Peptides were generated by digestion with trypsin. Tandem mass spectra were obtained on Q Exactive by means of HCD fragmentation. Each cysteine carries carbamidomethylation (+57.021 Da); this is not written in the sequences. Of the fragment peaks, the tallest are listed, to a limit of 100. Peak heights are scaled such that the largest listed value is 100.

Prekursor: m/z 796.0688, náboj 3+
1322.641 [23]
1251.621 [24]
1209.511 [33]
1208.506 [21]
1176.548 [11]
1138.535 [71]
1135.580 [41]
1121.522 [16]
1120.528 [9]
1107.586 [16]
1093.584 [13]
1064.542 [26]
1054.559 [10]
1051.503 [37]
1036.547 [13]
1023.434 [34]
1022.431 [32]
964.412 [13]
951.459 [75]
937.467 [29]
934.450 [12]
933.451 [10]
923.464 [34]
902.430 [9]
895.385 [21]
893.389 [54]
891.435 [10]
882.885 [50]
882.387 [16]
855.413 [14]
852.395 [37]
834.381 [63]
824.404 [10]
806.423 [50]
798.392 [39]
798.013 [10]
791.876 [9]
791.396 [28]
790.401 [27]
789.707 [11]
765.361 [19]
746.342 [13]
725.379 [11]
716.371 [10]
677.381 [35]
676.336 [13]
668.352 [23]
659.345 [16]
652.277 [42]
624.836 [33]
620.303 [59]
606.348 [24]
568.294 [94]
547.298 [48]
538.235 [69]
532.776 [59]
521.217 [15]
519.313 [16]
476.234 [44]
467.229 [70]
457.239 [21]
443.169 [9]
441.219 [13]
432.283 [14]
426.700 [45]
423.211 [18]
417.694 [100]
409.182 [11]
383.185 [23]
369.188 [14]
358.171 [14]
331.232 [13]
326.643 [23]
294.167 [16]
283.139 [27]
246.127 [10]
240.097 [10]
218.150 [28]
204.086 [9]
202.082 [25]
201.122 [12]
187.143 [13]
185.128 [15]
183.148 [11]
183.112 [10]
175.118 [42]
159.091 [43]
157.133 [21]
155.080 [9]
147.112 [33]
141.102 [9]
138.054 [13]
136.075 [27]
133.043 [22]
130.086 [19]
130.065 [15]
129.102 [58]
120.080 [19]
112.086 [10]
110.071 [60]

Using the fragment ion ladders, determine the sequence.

The precursor is at m/z 796.0688, its charge is 3+, and its neutral mass is 2385.185 Da.

The y-ion series, read from the C-terminus, with a start of 19.018 (water plus a proton):
y1 147.112: +128.094 = K
y2 218.150: +71.038 = A
y3 331.232: +113.082 = L/I
y4 432.283: +101.051 = T
y5 519.313: +87.030 = S
y6 606.348: +87.035 = S
y7 677.381: +71.033 = A
y8 806.423: +129.042 = E
y9 937.467: +131.044 = M
y10 1051.503: +114.036 = N
y11 1138.535: +87.032 = S
y12 1251.621: +113.086 = L/I
How far from the last y ion to MH+? 1134.57 = residues left unassigned

Start at 1.007 (a proton) and follow the b series from the N-terminus:
b2 294.167: +293.160 = possibly H + R (order not shown)
b3 423.211: +129.044 = E
b4 538.235: +115.024 = perhaps D
b5 652.277: +114.042 = N
b6 765.361: +113.084 = L/I
b7 852.395: +87.034 = S
b8 951.459: +99.064 = V
b9 1064.542: +113.083 = L/I
b10 1135.580: +71.038 = A

So far the sequence reads (293.160 Da)E(115.024 Da)NLSVLALSNMEASSTLAK, with masses in place of the unread parts. Each L may be isoleucine.

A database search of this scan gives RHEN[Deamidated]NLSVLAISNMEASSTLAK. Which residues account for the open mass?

Gap 293.160 -> RH (293.160)
Gap 115.024 -> N[Deamidated] (115.027)
Total: 2385.196 Da calculated, 2385.185 Da from the precursor.

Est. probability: 90%
Close rivals: RHENN[Deamidated]LSVLAISNMEASSTLAK (5%)
Labelled peaks for the leading candidate: 110.071 -> immonium H; 112.086 -> immonium R-NH3; 129.102 -> y1-H2O; 130.086 -> y1-NH3; 147.112 -> y1; 157.133 -> internal LA-CO; 185.128 -> internal LA; 201.122 -> y2-NH3; 202.082 -> internal SN; 218.150 -> y2; 294.167 -> b2; 326.643 -> b5++; 331.232 -> y3; 383.185 -> b6++; 417.694 -> b7-H2O++; 423.211 -> b3; 426.700 -> b7++; 432.283 -> y4; 467.229 -> b8-H2O++; 476.234 -> b8++; 519.313 -> y5; 532.776 -> b9++; 538.235 -> b4; 568.294 -> b10++; 606.348 -> y6; 624.836 -> b11++; 652.277 -> b5; 659.345 -> b12-H2O++; 668.352 -> b12++; 677.381 -> y7; 716.371 -> b13-H2O++; 725.379 -> b13++; 765.361 -> b6; 790.401 -> parent-NH3+++; 806.423 -> y8; 834.381 -> b7-H2O; 852.395 -> b7; 855.413 -> b15++; 923.464 -> a8; 933.451 -> b8-H2O; 934.450 -> b17++; 937.467 -> y9; 951.459 -> b8; 1036.547 -> a9; 1051.503 -> y10; 1064.542 -> b9; 1107.586 -> a10; 1120.528 -> y11-H2O; 1135.580 -> b10; 1138.535 -> y11; 1251.621 -> y12